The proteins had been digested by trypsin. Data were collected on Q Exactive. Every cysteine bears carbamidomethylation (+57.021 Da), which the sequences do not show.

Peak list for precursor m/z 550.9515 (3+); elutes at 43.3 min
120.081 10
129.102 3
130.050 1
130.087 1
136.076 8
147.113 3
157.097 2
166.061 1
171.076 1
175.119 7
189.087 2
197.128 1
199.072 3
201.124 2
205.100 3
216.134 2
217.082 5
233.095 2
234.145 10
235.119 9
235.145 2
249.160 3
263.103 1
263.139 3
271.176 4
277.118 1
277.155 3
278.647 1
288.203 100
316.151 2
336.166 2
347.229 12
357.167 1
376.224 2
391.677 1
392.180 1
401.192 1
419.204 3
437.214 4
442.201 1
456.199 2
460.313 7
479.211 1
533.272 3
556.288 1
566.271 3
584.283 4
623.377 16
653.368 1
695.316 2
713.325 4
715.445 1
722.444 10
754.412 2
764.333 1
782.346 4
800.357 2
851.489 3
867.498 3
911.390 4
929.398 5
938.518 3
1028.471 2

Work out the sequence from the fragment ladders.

The precursor sits at m/z 550.9515 with charge 3+, so the neutral mass is 1649.833 Da.

Reading from the C-terminal end, the y series starts at water plus a proton (19.018):
y1 147.113: +128.095 = K
y2 234.145: +87.032 = S
y3 347.229: +113.084 = L/I
y4 460.313: +113.084 = L/I
y5 623.377: +163.064 = Y
y6 722.444: +99.067 = V
y7 851.489: +129.045 = E
y8 938.518: +87.029 = S
MH+ exceeds the last y ion by 712.32, corresponding to a gap that this step does not resolve

Reading the b ions from the N-terminus, with a proton (1.007) as the start:
b2 235.119: +234.112 = a gap, perhaps A + Y, or F + S, or H + P
b3 336.166: +101.047 = T
b4 437.214: +101.048 = T
b5 584.283: +147.069 = F
b6 713.325: +129.042 = E
b7 800.357: +87.032 = S
b8 929.398: +129.041 = E
b9 1028.471: +99.073 = V

Reading, N- to C-terminus: <234.112>TTFESEVYLLSK (unresolved stretches are given as masses). I and L are not distinguished.

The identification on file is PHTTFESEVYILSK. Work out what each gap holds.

PH weighs 234.112, for the gap of 234.112.
Its calculated mass is 1649.830 Da, and the precursor gives 1649.833.

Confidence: 0.99
Annotated peaks: y1 +K = 147.11; y2 +S = 234.15; y3 +L = 347.23; y4 +I = 460.31; y5 +Y = 623.38; y6 +V = 722.44; y7 +E = 851.49; y8 +S = 938.52; b2 +PH = 235.12; b3 +T = 336.17; b4 +T = 437.21; b5 +F = 584.28; b6 +E = 713.33; b6++ = 357.17; b7 +S = 800.36; b8 +E = 929.40; b9 +V = 1028.47; y1-H2O = 129.10; y1-NH3 = 130.09; y2-H2O = 216.13; b4-H2O = 419.20; b5-H2O = 566.27; b6-H2O = 695.32; b7-H2O = 782.35; b7-H2O++ = 391.68; b8-H2O = 911.39; b8-H2O++ = 456.20; a5 = 556.29; int ES-CO = 189.09; int ES-H2O = 199.07; int LS = 201.12; int ES = 217.08; int VY-CO = 235.15; int YI-CO = 249.16; int VY = 263.14; int FE = 277.12; int YI = 277.16; int SEV = 316.15; int VYI = 376.22; int EVY = 392.18; int TTFE = 479.21; imm(F) = 120.08; imm(Y) = 136.08